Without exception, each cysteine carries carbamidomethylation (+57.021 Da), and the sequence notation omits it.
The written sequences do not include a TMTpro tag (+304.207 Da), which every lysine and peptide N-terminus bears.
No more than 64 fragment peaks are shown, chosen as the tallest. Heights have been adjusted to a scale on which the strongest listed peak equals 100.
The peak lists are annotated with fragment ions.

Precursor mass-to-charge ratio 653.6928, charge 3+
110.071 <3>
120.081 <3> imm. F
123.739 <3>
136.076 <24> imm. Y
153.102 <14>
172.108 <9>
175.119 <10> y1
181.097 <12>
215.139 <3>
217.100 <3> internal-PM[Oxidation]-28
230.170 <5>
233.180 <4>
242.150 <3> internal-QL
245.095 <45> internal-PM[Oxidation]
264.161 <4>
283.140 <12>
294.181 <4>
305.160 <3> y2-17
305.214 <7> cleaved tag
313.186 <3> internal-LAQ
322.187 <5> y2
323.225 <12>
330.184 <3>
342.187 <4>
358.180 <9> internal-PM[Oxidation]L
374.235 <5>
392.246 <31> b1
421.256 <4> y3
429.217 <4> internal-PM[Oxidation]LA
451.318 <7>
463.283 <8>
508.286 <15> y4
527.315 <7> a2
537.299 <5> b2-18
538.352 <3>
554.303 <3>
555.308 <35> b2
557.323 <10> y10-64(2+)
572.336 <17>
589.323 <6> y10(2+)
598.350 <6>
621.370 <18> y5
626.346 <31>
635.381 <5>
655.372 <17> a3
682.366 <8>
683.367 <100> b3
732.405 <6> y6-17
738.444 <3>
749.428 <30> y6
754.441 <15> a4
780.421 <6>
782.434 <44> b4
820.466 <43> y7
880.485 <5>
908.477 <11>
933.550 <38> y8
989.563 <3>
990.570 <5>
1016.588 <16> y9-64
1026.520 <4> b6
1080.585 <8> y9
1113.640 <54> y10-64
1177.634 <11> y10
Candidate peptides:
  SYQVPM[Oxidation]LAQLSVFR (confident)
Mods: oxidation on M6
Formula: C83[13C]7H144N20[15N]2O24S
Monoisotopic mass: 1958.0620 Da
Backbone bonds with an ion: 13 of 13
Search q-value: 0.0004
Source protein: Glia-derived nexin (SERPINE2, P07093)
Residues: 214-227
Taxon: Homo sapiens
Residues whose order the peaks leave open: none

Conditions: Species: Homo sapiens. Digested with trypsin. The mass spectrometer used was Orbitrap Exploris 480, with HCD as the fragmentation method.